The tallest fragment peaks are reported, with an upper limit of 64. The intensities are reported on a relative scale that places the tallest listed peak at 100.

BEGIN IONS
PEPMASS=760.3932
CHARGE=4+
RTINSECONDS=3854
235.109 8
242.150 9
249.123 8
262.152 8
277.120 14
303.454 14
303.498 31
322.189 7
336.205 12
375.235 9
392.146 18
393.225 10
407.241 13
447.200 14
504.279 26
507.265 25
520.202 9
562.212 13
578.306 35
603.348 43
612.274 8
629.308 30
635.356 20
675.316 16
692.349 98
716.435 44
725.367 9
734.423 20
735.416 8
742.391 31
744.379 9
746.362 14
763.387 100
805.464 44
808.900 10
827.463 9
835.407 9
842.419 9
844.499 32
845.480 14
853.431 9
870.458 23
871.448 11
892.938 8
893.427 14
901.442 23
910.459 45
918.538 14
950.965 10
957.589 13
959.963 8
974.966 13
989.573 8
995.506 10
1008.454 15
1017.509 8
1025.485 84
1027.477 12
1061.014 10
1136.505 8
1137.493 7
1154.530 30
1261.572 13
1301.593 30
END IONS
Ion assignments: {"y2+": 262.15, "y3+": 375.24, "y4+": 504.28, "y5+": 603.35, "y6+": 716.44, "y7+": 844.50, "y8+": 957.59, "y14++": 808.90, "y16++": 901.44, "y17++": 974.97, "y18++": 1025.49, "y19++": 1061.01, "b3+": 336.21, "b4+": 407.24, "b6+": 635.36, "b7+": 734.42, "b8+": 805.46, "b9+": 918.54, "b10+": 989.57, "b19++": 959.96, "y7-NH3+": 827.46, "y15-H2O++": 835.41, "y16-NH3++": 892.94, "b19-H2O++": 950.97}
Ranked matches:
1. VVHAVEVALATFNAESNGSYLQLVEISR + a sodium ion in place of a proton (+21.982 Da) (site open) 90%

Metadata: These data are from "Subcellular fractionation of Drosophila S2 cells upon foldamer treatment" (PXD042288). The sample derives from Drosophila melanogaster. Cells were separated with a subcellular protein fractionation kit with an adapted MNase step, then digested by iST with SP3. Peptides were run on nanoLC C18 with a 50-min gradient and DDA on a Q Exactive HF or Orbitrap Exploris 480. Sample details: material: cultured cells; medium: Schneider's Drosophila medium; time: 48 h. Protein cleavage by trypsin. Spectra were recorded on Q Exactive HF using HCD fragmentation.